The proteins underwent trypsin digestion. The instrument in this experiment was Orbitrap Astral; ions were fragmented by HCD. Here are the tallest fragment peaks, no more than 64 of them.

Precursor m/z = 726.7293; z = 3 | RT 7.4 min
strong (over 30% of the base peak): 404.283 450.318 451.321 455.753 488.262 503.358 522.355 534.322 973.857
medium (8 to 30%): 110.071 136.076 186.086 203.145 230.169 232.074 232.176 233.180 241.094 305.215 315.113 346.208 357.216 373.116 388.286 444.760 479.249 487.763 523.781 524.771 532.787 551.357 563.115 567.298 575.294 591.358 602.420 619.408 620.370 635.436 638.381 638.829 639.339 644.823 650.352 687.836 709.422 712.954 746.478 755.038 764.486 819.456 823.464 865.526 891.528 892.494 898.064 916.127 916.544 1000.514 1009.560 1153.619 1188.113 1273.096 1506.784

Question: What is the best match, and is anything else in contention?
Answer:
1) [+304.2071]-VFSANSTAAC[+57.0215]TELAK[+304.2071] | high

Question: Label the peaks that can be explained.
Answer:
m/z 305.215: cleaved tag
m/z 404.283: b1
m/z 451.321: y1
m/z 522.355: y2
m/z 551.357: b2
m/z 620.370: b3-H2O
m/z 635.436: y3
m/z 638.381: b3
m/z 709.422: b4
m/z 746.478: y4-H2O
m/z 764.486: y4
m/z 823.464: b5
m/z 865.526: y5
m/z 892.494: b6-H2O
m/z 1153.619: b9

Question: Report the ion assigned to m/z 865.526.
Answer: The peak at m/z 865.526 is assigned to y5, which represents the last 5 residues (TELAK), charge 1+.

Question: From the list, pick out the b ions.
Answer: b1, b2, b3, b4, b5 and b9.

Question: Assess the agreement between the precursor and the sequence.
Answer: Calculation gives m/z 726.7289, hence an error of +0.6 ppm.